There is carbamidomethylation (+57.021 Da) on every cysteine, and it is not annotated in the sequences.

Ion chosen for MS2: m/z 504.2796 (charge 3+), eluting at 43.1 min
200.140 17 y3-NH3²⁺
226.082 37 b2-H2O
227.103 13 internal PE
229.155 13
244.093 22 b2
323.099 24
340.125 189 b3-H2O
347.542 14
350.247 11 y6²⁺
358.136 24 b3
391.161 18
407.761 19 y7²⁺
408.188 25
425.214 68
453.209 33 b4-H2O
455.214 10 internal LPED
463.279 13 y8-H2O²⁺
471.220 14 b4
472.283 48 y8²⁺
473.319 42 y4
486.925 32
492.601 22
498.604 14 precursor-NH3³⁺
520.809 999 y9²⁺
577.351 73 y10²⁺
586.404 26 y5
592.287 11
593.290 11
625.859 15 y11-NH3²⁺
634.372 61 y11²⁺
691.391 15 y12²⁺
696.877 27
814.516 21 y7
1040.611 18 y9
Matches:
1. ENNLPEDILGKIR: very strong
Modified residues: none
Formula: C65H111N19O22
Precursor mass error: +1.2 ppm
Share of listed intensity explained: 87%

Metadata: Experimental condition: run type: standard. MS2 fragmentation method: HCD. These are synthetic peptides, not a digest.